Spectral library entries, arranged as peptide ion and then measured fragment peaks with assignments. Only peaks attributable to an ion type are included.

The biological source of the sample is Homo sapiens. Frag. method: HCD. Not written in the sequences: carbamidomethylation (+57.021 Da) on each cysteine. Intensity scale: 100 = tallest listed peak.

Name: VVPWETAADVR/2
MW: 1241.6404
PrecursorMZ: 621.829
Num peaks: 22
158.093 2 y1-NH3
159.092 5 immonium W
171.150 16 a2
175.120 12 y1
199.145 5 b2
256.146 28 PW-CO internal
257.161 2 y2-NH3
274.188 100 y2
284.141 39 PW internal
316.131 2 WE internal
389.214 2 y3
413.183 11 PWE internal
460.255 5 y4
513.760 2 y9-H2O++
522.760 9 y9++
531.287 7 y5
632.339 25 y6
743.369 9 y7-H2O
761.381 49 y7
929.453 1 y8-H2O
947.462 23 y8
1044.516 10 y9
Chance of being right: 99%

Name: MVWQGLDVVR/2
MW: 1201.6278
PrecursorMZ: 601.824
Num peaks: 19
159.092 45 immonium W
175.120 10 y1
203.122 60 a2
231.117 21 b2
274.188 7 y2
286.157 4 VW internal
315.146 35 WQ internal
373.257 15 y3
417.197 8 b3
478.257 3 y8-NH3++
486.769 10 y8++
488.285 13 y4
545.256 5 b4
658.391 100 y6
768.441 5 y7-H2O
769.424 23 y7-NH3
786.450 32 y7
972.530 57 y8
1071.595 3 y9
Chance of being right: 99%